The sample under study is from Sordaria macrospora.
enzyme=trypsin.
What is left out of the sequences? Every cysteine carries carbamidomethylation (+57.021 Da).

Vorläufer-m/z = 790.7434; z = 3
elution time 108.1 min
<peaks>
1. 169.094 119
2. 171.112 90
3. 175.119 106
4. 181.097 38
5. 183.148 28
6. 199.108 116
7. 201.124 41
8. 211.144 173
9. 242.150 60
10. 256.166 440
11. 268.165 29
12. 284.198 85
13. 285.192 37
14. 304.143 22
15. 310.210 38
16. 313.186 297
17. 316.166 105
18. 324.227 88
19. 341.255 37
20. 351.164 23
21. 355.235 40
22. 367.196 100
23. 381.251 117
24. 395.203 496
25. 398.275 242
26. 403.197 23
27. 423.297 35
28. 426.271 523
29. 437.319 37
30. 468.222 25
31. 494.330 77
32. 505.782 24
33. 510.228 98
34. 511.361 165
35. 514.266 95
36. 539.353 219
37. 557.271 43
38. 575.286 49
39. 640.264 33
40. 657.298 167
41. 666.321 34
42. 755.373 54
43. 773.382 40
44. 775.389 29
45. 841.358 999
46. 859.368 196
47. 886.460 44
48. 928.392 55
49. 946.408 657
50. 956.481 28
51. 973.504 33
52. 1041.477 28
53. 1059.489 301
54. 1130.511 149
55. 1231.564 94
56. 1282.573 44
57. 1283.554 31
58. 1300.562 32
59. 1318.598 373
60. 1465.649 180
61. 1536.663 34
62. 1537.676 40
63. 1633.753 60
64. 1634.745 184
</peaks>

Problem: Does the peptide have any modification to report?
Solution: Yes, it bears oxidation on W17.

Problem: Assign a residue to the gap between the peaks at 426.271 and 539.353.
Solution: The residue matching the gap of 113.082 is leucine or isoleucine (L/I), residue mass 113.084.

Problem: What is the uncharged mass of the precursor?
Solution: 2369.208 Da = 3 × (m/z − 1.00728).

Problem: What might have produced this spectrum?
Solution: AALLGIPTPAFSTALSW(ox)FDGYR
ID confidence: 90%

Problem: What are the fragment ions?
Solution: 175.119 = y1, 395.203 = y3, 510.228 = y4, 657.298 = y5, 859.368 = y6, 946.408 = y7, 1059.489 = y8, 1130.511 = y9, 1231.564 = y10, 1318.598 = y11, 1465.649 = y12, 1633.753 = y14, 256.166 = b3, 426.271 = b5, 539.353 = b6, 640.264 = y5-NH3, 841.358 = y6-H2O, 928.392 = y7-H2O, 1041.477 = y8-H2O, 398.275 = a5, 511.361 = a6, 171.112 = int. LG, 181.097 = int. PT-H2O, 183.148 = int. IP-CO, 199.108 = int. PT, 201.124 = int. LS, 211.144 = int. IP, 268.165 = int. GIP, 284.198 = int. LLG, 316.166 = int. PAF, 355.235 = int. ALLG, 367.196 = int. PTPA, 381.251 = int. LGIP, 403.197 = int. LSW(ox), 514.266 = int. PTPAF

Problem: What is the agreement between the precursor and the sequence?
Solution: Referenced to the computed m/z of 790.7425, the error is +1.2 ppm.